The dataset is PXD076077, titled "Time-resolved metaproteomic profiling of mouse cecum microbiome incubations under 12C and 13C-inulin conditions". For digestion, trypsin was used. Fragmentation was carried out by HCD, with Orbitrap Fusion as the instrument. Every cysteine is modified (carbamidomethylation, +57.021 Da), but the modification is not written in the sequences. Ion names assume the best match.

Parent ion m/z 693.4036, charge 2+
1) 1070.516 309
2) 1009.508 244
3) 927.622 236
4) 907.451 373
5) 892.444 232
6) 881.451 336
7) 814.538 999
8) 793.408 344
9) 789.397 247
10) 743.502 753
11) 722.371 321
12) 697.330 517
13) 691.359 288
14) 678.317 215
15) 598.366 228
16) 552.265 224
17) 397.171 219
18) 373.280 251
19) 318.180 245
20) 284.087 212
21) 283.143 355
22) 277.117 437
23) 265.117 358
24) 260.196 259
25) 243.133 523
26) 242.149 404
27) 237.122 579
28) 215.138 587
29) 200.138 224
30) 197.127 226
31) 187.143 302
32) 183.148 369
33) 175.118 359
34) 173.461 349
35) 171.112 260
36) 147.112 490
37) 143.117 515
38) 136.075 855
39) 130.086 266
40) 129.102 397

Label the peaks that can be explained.
147.112 is y1 +K, 260.196 is y2 +L, 373.280 is y3 +L, 743.502 is y7, 814.538 is y8 +A, 927.622 is y9 +L, 129.102 is y1-H2O, 130.086 is y1-NH3, 242.149 is int(LAG)

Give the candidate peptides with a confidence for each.
ETNNLAGSILLLK (99%)

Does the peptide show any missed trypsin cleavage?
None.

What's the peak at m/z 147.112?
The annotation at m/z 147.112 is y1, which stands for the last residue (K), charge 1+.

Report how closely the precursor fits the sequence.
The m/z calculates to 693.4036, so the error is 0.0 ppm.